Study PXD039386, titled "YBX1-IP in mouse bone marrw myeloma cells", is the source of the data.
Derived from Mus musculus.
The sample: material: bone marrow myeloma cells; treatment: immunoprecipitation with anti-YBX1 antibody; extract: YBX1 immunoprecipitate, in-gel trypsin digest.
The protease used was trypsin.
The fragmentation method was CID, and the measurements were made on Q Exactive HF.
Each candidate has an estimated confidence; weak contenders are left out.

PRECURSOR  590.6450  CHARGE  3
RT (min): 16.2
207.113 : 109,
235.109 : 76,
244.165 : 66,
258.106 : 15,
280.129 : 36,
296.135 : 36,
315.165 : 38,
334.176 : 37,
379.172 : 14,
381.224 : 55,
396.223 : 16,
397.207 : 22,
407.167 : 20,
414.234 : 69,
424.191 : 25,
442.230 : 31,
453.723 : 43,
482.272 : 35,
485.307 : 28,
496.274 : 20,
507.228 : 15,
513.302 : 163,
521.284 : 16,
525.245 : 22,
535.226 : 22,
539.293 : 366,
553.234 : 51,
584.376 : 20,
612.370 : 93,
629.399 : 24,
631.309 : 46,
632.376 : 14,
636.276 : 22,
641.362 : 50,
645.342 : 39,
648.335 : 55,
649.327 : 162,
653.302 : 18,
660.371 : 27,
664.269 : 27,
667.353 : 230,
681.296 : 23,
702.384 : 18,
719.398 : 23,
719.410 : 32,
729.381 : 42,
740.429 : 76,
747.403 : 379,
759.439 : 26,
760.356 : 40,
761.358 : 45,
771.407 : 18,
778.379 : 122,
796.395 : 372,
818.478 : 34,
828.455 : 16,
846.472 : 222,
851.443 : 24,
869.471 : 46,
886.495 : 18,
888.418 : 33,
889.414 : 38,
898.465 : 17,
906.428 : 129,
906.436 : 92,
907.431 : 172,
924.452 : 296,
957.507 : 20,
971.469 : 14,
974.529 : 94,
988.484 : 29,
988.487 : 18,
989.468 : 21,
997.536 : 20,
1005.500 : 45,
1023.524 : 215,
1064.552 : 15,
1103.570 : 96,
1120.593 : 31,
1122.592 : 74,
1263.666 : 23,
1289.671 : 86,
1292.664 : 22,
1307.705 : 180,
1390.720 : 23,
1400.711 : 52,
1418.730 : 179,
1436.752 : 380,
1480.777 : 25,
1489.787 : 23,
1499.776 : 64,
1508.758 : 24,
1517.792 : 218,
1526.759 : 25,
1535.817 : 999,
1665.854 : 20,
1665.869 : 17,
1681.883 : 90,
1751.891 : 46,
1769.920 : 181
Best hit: SFVEK[Carbamidomethyl]VVQEQGTHPK [80%]; SFVE[Carbamidomethyl]KVVQEQGTHPK [5%]
Localization is not certain.
Protein's organism: Mus musculus
Labelled peaks (best match):
- 244.165: y2 +PK
- 381.224: y3 +H
- 482.272: y4 +T
- 539.293: y5 +G
- 667.353: y6 +Q
- 796.395: y7 +E
- 924.452: y8 +Q
- 1023.524: y9 +V
- 1122.592: y10 +V
- 1307.705: y11 +K[Carbamidomethyl]
- 1436.752: y12 +E
- 1535.817: y13 +V
- 235.109: b2 +SF
- 334.176: b3 +V
- 648.335: b5 +EK[Carbamidomethyl]
- 747.403: b6 +V
- 846.472: b7 +V
- 974.529: b8 +Q
- 1103.570: b9 +E
- 1526.759: b13
- 521.284: y5-H2O
- 778.379: y7-H2O
- 906.436: y8-H2O
- 907.431: y8-NH3
- 453.723: y8-H2O++
- 1418.730: y12-H2O
- 1665.854: y14-NH3
- 631.309: b5-NH3
- 828.455: b7-H2O
- 957.507: b8-NH3
- 1508.758: b13-H2O
- 207.113: a2
- 719.410: a6
- 818.478: a7
- 1769.920: precursor
- 258.106: internal-QE
- 296.135: internal-GTH
- 315.165: internal-EK[Carbamidomethyl]
- 396.223: internal-VEK[Carbamidomethyl]-H2O
- 414.234: internal-VEK[Carbamidomethyl]
- 424.191: internal-QGTH
- 513.302: internal-VEK[Carbamidomethyl]V